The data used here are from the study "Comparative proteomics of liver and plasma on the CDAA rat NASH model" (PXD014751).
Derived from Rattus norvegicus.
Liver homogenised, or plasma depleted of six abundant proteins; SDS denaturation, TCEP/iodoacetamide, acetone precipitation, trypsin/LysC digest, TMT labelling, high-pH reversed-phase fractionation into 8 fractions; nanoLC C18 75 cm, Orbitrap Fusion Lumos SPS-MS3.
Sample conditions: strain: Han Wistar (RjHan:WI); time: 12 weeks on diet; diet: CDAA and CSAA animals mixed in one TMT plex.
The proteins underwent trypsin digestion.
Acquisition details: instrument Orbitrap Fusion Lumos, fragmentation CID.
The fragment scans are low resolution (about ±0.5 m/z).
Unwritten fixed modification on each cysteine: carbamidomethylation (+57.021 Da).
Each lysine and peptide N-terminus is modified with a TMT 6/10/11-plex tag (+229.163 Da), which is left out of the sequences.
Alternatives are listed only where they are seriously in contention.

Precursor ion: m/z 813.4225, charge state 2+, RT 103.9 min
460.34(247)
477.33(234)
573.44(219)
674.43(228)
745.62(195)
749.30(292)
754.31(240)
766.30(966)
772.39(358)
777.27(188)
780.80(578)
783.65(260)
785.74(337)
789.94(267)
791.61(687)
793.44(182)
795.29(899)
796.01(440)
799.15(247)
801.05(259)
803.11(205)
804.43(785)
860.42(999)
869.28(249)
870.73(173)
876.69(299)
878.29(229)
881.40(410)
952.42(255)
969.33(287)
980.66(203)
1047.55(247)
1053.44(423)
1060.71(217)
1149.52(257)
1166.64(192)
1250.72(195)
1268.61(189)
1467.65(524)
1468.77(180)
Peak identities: {"860.42": "b6", "766.30": "y4", "804.43": "p-H2O^2+", "1053.44": "y7", "881.40": "y5", "749.30": "y4-NH3", "1149.52": "b8", "952.42": "y6", "460.34": "b2 or y2-NH3", "477.33": "y2", "674.43": "b4", "573.44": "b3", "1166.64": "y8"}
Interpretation: TELTADCETK
Certainty: almost certain
Monoisotopic mass: 1624.8384 Da | Precursor error: -4.9 ppm | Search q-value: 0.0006 | Stretches of unproven order: T1-E2, C7-E8, T9-K10